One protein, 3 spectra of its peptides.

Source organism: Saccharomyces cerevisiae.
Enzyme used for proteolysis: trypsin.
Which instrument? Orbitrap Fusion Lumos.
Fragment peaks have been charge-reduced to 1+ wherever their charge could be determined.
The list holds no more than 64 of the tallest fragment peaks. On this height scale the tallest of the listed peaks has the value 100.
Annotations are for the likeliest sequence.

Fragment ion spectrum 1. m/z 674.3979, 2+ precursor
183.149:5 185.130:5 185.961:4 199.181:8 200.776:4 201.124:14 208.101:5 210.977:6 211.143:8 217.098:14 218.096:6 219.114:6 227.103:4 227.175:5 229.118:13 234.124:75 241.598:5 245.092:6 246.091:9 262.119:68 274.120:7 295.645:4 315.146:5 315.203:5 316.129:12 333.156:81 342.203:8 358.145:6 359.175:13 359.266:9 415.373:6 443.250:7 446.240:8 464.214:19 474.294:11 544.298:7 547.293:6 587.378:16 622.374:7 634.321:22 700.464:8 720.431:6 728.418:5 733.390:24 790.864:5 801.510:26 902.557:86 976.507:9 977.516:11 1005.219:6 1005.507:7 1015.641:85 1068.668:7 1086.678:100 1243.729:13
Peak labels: 185.130: int. AL | 199.181: int. LI-CO | 201.124: int. ID-CO | 219.114: int. FA | 227.175: int. LI | 229.118: int. ID | 234.124: a2 | 245.092: b2-NH3 | 262.119: b2 | 315.146: b3-H2O | 316.129: b3-NH3 | 333.156: b3 | 342.203: int. LID | 359.266: y3 | 443.250: int. TLID | 446.240: b4 | 474.294: y4 | 547.293: b5 | 587.378: y5 | 700.464: y6 | 801.510: y7 | 902.557: y8 | 1015.641: y9 | 1068.668: y10-H2O | 1086.678: y10
Rank 1: NFALTTLIDLVK 99%

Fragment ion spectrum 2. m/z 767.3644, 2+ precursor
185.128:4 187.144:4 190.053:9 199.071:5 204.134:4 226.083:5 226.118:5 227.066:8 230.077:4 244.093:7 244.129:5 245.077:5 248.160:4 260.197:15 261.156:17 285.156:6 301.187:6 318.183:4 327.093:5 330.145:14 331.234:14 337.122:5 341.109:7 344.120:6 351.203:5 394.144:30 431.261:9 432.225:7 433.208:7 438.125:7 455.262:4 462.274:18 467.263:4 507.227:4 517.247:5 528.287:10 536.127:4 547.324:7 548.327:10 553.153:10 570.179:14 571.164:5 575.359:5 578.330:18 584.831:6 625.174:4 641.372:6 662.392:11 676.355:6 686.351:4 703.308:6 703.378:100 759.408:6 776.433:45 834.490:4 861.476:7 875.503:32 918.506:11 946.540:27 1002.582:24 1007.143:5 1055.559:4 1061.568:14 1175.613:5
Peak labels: 227.066: b2-H2O | 245.077: b2 | 260.197: y2 | 285.156: int. AVN | 331.234: y3 | 341.109: b3-H2O | 344.120: int. DNN | 462.274: y4 | 570.179: b5-H2O | 571.164: b5-NH3 | 575.359: y5 | 662.392: y6 | 759.408: y7-NH3 | 776.433: y7 | 875.503: y8 | 946.540: y9 | 1061.568: y10 | 1175.613: y11
Rank 1: EDNNDAVNSIMALK 99%

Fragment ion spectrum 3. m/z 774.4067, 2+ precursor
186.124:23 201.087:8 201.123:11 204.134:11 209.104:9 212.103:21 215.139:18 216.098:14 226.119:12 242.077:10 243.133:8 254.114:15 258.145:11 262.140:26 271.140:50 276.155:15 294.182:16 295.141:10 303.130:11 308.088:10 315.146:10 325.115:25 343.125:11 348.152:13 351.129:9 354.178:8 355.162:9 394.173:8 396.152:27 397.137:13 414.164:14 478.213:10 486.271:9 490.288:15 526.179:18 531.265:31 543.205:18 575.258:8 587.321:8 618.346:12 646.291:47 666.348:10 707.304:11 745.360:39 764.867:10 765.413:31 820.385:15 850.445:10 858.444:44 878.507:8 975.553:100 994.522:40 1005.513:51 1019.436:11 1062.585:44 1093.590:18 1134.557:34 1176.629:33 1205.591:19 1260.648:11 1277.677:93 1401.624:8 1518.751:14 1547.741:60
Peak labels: 254.114: b3-NH3 | 258.145: y2-H2O | 271.140: b3 | 276.155: y2 | 303.130: int. TNS | 354.178: b4-H2O | 355.162: b4-NH3 | 486.271: int. PLFQ | 490.288: y4 | 587.321: int. PLFQT | 618.346: y5 | 765.413: y6 | 878.507: y7 | 975.553: y8 | 1062.585: y9 | 1176.629: y10 | 1260.648: y11-NH3 | 1277.677: y11
Rank 1: NGVTNSPLFQTIEK 99%

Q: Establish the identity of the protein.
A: Proteasome component ECM29 (ECM29, P38737).